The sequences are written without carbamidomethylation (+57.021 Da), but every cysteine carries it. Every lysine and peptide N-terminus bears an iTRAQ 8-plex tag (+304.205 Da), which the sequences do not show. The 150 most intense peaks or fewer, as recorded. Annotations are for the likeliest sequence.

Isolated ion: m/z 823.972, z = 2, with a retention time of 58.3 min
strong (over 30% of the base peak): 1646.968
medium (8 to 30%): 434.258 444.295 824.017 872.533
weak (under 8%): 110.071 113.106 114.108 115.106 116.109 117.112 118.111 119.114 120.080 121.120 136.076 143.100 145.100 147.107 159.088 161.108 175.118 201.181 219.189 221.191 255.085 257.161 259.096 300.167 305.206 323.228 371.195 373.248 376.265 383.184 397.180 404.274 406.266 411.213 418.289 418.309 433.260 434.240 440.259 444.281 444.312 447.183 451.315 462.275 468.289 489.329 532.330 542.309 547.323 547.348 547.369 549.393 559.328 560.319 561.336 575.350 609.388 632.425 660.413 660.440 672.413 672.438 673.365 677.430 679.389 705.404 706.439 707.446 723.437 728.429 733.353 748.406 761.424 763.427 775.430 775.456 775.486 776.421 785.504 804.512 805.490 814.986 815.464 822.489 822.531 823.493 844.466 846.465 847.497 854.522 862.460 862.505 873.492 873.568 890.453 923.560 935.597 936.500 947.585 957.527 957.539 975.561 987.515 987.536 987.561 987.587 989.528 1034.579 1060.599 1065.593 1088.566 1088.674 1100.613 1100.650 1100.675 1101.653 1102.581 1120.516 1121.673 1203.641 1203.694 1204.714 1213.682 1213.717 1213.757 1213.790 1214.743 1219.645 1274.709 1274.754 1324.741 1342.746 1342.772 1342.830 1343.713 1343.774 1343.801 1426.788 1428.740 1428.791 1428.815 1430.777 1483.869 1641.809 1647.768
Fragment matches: 113.106 = reporter; 114.108 = reporter; 115.106 = reporter; 116.109 = reporter; 117.112 = reporter; 118.111 = reporter; 119.114 = reporter; 121.120 = reporter; 175.118 = y1; 257.161 = y2-NH3; 406.266 = a1; 434.258 = b1; 444.295 = y4; 542.309 = y10-NH3^2; 547.348 = b2; 559.328 = y5; 632.425 = a3; 660.413 = b3; 672.413 = y6; 775.456 = b4; 785.504 = y7; 814.986 = precursor-H2O^2; 815.464 = precursor-NH3^2; 844.466 = b5-H2O; 854.522 = y8-H2O; 862.505 = b5; 872.533 = y8; 957.539 = b6-H2O; 975.561 = b6; 987.536 = y9; 1088.674 = b7; 1100.650 = y10; 1203.694 = b8; 1213.717 = y11; 1274.709 = b9; 1646.968 = precursor
Peptide call: ELLDSILDAVVR
Confidence: almost certain
Formula: C66[13C]7H127N18[15N]O23 | Share of listed intensity explained: 52% | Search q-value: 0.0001

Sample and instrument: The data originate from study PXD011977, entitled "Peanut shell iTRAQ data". The biological source of the sample is Arachis hypogaea. Experimental condition: run type: fraction series; material: shell; extract: high-pH reversed-phase peptide fraction; itraq channels: mixed treatment conditions. Enzyme used for proteolysis: trypsin. Instrument | TripleTOF 5600.